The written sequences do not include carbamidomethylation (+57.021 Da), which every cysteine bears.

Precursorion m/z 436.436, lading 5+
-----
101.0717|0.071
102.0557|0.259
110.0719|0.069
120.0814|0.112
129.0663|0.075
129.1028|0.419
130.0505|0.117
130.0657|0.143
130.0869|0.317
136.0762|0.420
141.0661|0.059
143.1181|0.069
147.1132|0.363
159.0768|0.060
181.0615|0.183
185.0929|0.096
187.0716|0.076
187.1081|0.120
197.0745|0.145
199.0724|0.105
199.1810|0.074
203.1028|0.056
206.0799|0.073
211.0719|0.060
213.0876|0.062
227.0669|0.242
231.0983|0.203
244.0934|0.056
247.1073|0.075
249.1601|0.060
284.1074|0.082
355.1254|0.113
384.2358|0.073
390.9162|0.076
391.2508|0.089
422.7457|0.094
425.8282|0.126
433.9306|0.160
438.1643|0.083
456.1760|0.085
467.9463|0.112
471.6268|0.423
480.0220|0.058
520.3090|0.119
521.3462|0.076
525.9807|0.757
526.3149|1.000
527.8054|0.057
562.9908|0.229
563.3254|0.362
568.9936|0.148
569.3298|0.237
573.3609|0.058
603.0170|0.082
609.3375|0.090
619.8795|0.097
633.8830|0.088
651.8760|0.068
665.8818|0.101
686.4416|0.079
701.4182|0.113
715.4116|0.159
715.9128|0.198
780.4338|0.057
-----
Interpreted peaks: {"147.1132": "y1 +K", "521.3462": "y8²⁺", "390.9162": "y9³⁺ +E", "433.9306": "y10³⁺ +E", "471.6268": "y11³⁺ +L", "525.9807": "y12³⁺ +Y", "568.9936": "y13³⁺ +E", "129.1028": "y1-H2O", "130.0869": "y1-NH3", "227.0669": "b2-H2O", "355.1254": "b3-H2O", "456.1760": "b4-H2O", "102.0557": "a1", "101.0717": "Q immonium", "136.0762": "Y immonium", "391.2508": "y9³⁺+i", "526.3149": "y12³⁺+i", "569.3298": "y13³⁺+i"}
Plausible peptides:
#1 EDQTEYLEERRIKEIVK	probable
Modifications: none; Monoisotopic mass: 2177.1328 Da; Matched intensity: 53%; Bond coverage: 7 of 16; Observed mass: 2177.144 Da; Order taken from the database: E1-T4, R10-V16

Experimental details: The sample analysed here came from Homo sapiens. The sample: method: Q Exactive, LC-MS/MS. Protein cleavage by trypsin. Tandem mass spectra were obtained by HCD.